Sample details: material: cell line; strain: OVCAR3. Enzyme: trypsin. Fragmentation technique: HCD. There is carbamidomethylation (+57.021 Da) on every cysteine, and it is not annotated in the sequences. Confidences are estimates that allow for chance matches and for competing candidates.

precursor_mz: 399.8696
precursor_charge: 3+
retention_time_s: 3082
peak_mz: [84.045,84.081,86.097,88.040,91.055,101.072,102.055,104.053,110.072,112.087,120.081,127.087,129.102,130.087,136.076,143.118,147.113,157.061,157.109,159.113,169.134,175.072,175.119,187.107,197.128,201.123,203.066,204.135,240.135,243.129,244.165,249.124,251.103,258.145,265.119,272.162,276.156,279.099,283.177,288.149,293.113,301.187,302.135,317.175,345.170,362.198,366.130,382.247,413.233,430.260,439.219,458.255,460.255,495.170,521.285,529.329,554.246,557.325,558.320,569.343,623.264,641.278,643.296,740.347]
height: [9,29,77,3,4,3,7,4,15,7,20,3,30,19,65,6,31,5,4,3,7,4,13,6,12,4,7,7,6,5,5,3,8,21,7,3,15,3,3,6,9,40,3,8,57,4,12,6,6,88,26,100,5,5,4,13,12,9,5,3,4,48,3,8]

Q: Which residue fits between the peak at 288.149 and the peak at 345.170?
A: They sit 57.021 apart, and that matches glycine (G) (residue mass 57.021).

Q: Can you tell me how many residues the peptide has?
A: It contains 10 residues.

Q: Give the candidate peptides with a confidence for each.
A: {"RMGIVSDYEK": "99%"}

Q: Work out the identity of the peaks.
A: 84.045 -> immonium E-18, 84.081 -> immonium K-17, 86.097 -> immonium L/I, 88.040 -> immonium D, 102.055 -> immonium E, 104.053 -> immonium M, 112.087 -> immonium R-17, 129.102 -> y1-18, 130.087 -> y1-17, 136.076 -> immonium Y, 147.113 -> y1, 159.113 -> internal VS-28, 175.072 -> internal SD-28, 187.107 -> internal VS, 203.066 -> internal SD, 251.103 -> internal DY-28, 258.145 -> y2-18, 265.119 -> internal YE-28, 276.156 -> y2, 279.099 -> internal DY, 288.149 -> b2, 293.113 -> internal YE, 302.135 -> internal VSD, 317.175 -> a3, 345.170 -> b3, 366.130 -> internal SDY, 430.260 -> a4, 439.219 -> y3, 458.255 -> b4, 495.170 -> internal SDYE, 529.329 -> a5, 554.246 -> y4, 557.325 -> b5, 623.264 -> y5-18, 641.278 -> y5, 740.347 -> y6

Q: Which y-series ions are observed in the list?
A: y1, y2, y3, y4, y5 and y6.

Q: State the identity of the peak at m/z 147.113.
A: m/z 147.113 is assigned as y1, that is, the last residue (K), charge 1+.